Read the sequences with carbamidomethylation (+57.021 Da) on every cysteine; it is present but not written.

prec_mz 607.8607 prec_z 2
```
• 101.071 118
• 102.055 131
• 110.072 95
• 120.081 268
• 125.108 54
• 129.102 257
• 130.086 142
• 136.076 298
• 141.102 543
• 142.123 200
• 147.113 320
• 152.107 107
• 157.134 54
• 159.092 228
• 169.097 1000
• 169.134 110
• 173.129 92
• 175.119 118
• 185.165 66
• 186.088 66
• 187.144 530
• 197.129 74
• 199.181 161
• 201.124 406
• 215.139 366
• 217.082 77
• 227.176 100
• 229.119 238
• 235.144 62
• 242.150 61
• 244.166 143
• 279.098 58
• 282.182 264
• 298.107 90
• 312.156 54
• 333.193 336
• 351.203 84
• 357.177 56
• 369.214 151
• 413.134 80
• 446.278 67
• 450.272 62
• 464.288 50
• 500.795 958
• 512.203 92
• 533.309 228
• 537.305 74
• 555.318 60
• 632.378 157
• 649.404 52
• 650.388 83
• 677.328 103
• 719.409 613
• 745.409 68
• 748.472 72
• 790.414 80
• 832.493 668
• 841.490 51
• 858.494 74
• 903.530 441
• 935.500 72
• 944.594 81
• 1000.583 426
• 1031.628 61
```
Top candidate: LTPAISVSIWK
Est. probability: 0.99
Elemental formula: C58H95N13O15
Theoretical neutral mass: 1213.7071 Da
Precursor mass error: -0.2 ppm
Matched intensity: 68%
Bonds covered: 9 of 10
Organism: Mus musculus
Measured neutral mass: 1213.707 Da
Identified fragments:
```
• 101.071 118 = n/a
• 102.055 131 = n/a
• 110.072 95 = n/a
• 120.081 268 = n/a
• 125.108 54 = n/a
• 129.102 257 = y1-H2O
• 130.086 142 = y1-NH3
• 136.076 298 = n/a
• 141.102 543 = PA-CO internal
• 142.123 200 = n/a
• 147.113 320 = y1
• 152.107 107 = n/a
• 157.134 54 = n/a
• 159.092 228 = Imm-W
• 169.097 1000 = PA internal
• 169.134 110 = n/a
• 173.129 92 = IS-CO internal
• 175.119 118 = n/a
• 185.165 66 = n/a
• 186.088 66 = n/a
• 187.144 530 = a2
• 197.129 74 = b2-H2O
• 199.181 161 = n/a
• 201.124 406 = IS internal
• 215.139 366 = b2
• 217.082 77 = n/a
• 227.176 100 = n/a
• 229.119 238 = n/a
• 235.144 62 = n/a
• 242.150 61 = n/a
• 244.166 143 = n/a
• 279.098 58 = n/a
• 282.182 264 = PAI internal
• 298.107 90 = n/a
• 312.156 54 = n/a
• 333.193 336 = y2
• 351.203 84 = y6-H2O++
• 357.177 56 = n/a
• 369.214 151 = PAIS internal
• 413.134 80 = n/a
• 446.278 67 = y3
• 450.272 62 = n/a
• 464.288 50 = n/a
• 500.795 958 = y9++
• 512.203 92 = n/a
• 533.309 228 = y4
• 537.305 74 = n/a
• 555.318 60 = PAISVS internal
• 632.378 157 = y5
• 649.404 52 = n/a
• 650.388 83 = n/a
• 677.328 103 = n/a
• 719.409 613 = y6
• 745.409 68 = n/a
• 748.472 72 = n/a
• 790.414 80 = n/a
• 832.493 668 = y7
• 841.490 51 = n/a
• 858.494 74 = n/a
• 903.530 441 = y8
• 935.500 72 = n/a
• 944.594 81 = n/a
• 1000.583 426 = y9
• 1031.628 61 = n/a
```

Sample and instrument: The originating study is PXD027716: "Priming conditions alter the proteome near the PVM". The sample material stems from Mus musculus. The digesting enzyme was trypsin. Fragmentation: HCD; instrument: Q Exactive HF.